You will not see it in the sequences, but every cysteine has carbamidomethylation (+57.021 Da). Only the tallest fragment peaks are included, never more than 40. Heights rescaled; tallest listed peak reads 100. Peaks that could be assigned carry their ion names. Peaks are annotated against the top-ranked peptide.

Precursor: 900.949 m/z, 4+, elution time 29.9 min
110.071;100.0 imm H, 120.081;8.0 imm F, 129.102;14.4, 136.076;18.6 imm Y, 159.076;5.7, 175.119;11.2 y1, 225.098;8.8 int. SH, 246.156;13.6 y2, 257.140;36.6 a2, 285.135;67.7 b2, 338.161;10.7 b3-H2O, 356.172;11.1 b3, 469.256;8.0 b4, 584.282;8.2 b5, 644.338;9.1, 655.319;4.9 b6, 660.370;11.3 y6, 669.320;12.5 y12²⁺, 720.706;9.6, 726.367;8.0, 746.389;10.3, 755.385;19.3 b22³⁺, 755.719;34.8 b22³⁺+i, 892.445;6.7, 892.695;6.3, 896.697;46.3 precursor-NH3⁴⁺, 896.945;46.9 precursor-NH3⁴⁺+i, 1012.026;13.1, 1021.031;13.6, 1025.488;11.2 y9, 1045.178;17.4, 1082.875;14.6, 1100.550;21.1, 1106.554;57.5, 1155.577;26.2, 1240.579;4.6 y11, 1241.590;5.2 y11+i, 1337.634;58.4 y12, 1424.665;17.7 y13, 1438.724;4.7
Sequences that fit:
1. HFALDAAATVAAQRDTTVISHSPNTSYDTALEAR - 0.90
Formula: C154H242N46O54 | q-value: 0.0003 | Source protein: Angiomotin (AMOT, Q4VCS5) | Protein positions: 693-726

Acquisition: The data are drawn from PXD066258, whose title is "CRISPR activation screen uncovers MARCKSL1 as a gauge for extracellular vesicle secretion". Taxon: Homo sapiens. The study asks how cells balance plasma membrane budding and late endosome fusion in extracellular vesicle release, following up a CRISPRa screen that identified MARCKSL1 as a regulator of CD63 surface display. These runs are gel bands from TurboID proximity biotinylation pull-downs used to find MARCKSL1 interaction partners in human cells. TurboID streptavidin pull-down gel bands; reduction, alkylation, in-gel trypsin digestion. Cleavage enzyme: trypsin. Dissociation method: HCD.